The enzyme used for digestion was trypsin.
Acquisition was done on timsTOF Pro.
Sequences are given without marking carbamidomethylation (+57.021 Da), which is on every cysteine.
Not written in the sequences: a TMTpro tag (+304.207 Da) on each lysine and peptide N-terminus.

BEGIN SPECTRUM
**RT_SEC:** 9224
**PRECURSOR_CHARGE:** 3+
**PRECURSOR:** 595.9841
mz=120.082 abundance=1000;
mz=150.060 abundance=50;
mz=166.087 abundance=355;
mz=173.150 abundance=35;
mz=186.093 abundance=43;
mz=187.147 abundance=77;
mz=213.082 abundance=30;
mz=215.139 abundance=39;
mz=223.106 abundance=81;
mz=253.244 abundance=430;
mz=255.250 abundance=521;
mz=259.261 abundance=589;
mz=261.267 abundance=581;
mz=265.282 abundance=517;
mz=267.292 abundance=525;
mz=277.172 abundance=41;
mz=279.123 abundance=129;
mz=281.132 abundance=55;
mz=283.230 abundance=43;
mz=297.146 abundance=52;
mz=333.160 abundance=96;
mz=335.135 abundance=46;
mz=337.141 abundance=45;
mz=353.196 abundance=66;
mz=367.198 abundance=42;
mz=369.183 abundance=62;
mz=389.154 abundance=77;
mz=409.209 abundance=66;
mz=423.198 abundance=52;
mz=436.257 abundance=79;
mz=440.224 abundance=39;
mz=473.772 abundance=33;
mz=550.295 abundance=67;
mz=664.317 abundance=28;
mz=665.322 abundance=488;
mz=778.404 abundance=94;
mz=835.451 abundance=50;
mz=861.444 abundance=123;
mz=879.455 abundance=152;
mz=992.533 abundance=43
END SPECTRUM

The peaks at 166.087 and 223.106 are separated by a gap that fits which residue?
The gap comes to 57.019. The residue that fits is glycine (G), residue mass 57.021.

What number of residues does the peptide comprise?
The peptide has 13 residues.

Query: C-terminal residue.
Phenylalanine, written F.

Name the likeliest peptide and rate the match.
MNDLTIIQTTQGF [0.99]

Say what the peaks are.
{"immonium F": 120.082, "y1": 166.087, "y2": 223.106, "b1": 436.257, "b2": 550.295, "b3": 665.322, "b4": 778.404, "b5-H2O": 861.444, "b5": 879.455, "b6": 992.533}

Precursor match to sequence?
The theoretical value, m/z 595.9841, yields a relative error of +0.1 ppm.